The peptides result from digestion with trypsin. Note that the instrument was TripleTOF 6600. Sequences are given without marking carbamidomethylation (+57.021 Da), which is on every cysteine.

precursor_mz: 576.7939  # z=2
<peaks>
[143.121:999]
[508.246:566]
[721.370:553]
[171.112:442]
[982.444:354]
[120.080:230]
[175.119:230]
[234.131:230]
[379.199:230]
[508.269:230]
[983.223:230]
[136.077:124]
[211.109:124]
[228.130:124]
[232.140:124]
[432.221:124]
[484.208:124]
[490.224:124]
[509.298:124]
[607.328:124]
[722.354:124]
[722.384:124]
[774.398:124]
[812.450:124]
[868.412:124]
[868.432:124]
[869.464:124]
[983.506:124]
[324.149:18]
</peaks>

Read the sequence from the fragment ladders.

The precursor, m/z 576.7939 with charge state 2+, has neutral mass 1151.573 Da.

y ladder (C-terminus first), start = water + proton (19.018):
y1 175.119: +156.101 = R
y2 232.140: +57.021 = G
y3 379.199: +147.059 = F
y4 508.246: +129.047 = E
y5 607.328: +99.082 = V
y6 721.370: +114.042 = N
y7 868.432: +147.062 = F
MH+ minus the last y ion: 284.15 = maybe Q + R; order not shown

Start at 1.007 (a proton) and follow the b series from the N-terminus:
b2 171.112: +170.105 = maybe A + V, or G + L/I; order not shown
b4 432.221: +261.109 = maybe F + N; order not shown

b 171.112 plus y 868.432 differs from the neutral mass plus two protons by 114.04 = N

That gives [170.105 Da]NFNVEFGR; these steps do not settle the rest.

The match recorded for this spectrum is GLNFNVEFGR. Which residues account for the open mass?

170.105 = GL (calculated 170.106)
The whole peptide comes to 1151.572 Da, against 1151.573 measured.

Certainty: secure
Explained peaks:
120.08,immonium F
143.12,a2
171.11,b2
175.12,y1
228.13,int LN
232.14,y2
379.20,y3
432.22,b4
490.22,y4-H2O
508.25,y4
607.33,y5
721.37,y6
722.38,y6 M+1
774.40,b7
868.43,y7
982.44,y8